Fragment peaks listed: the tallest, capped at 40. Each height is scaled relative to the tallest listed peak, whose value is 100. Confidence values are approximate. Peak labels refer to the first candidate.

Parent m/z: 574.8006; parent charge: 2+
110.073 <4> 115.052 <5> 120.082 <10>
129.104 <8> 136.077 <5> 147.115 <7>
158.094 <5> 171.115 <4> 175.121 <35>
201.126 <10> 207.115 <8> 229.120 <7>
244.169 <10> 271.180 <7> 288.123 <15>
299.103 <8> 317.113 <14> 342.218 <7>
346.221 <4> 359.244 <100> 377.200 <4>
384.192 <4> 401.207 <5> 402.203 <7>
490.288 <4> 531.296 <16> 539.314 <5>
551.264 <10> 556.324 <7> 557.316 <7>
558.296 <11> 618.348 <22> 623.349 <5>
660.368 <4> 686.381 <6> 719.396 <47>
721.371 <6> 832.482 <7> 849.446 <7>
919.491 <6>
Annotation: y1 175.12, y3 377.20, y4 490.29, y6 618.35, y7 719.40, y8 832.48, b2 115.05, b4 317.11, y1-NH3 158.09, b4-H2O 299.10
What it could be: {"GGSDITGAIMAR": 0.99}
Modifications: none
Formula: C46H81N15O17S
Monoisotopic mass: 1147.5656 Da
Precursor mass error: +18.3 ppm
Matched intensity: 33%
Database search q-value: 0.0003
Measured neutral mass: 1147.587 Da

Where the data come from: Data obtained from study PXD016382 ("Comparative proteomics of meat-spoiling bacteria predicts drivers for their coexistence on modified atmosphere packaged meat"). The sample: material: bacterial cells; medium: meat simulation medium; time: exponential growth phase. Proteins were proteolysed with trypsin. Which instrument and fragmentation? Q Exactive HF-X and HCD.